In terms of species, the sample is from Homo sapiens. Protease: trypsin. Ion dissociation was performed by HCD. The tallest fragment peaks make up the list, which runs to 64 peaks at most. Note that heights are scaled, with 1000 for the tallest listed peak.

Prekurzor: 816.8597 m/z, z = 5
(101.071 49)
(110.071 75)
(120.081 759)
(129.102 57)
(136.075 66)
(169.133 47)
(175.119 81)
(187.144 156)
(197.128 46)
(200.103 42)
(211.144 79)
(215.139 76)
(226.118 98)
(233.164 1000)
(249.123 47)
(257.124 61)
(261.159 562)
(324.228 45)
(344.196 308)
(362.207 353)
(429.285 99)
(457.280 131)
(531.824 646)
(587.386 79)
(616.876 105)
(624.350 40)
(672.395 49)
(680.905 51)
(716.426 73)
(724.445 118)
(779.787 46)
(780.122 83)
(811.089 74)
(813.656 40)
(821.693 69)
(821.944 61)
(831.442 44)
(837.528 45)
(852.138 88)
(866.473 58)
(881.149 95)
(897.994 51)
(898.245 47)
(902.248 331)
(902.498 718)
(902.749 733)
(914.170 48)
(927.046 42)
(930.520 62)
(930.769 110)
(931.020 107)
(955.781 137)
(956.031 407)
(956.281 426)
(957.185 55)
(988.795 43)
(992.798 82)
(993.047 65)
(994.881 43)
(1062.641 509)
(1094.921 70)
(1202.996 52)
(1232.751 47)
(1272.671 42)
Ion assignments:
101.071 immonium Q
110.071 immonium H
120.081 immonium F
136.075 immonium Y
175.119 y1
187.144 internal TL-CO
197.128 internal TL-H2O
200.103 internal AQ
211.144 internal LP
215.139 internal TL
226.118 internal PQ
233.164 a2
249.123 internal FT
257.124 internal AQG
261.159 b2
324.228 internal LPL
344.196 b3-H2O
362.207 b3
457.280 b4-H2O
531.824 y9++
587.386 y5
616.876 y11++
624.350 internal PLLHY
672.395 y12-NH3++
680.905 y12++
716.426 y13++
724.445 y6
779.787 y23+++
780.122 y23+++ iso1
837.528 y7
852.138 y25+++
881.149 y26+++
914.170 y27+++
927.046 y18++
957.185 y28+++
994.881 y29+++
1062.641 y9
1094.921 y31+++
1232.751 y11
Top hit: LFTLPLLHYLEVSGC[Carbamidomethyl]GSLRAPGPGLAQGLPQLHSLVLR (90%)
Monoisotopic mass: 4079.2506 Da; Precursor error: +2.8 ppm; Bond coverage: 18 of 37; Protein: Leucine-rich repeat-containing protein 47 (LRRC47, Q8N1G4); Position in protein: 46-83; Measured neutral mass: 4079.262 Da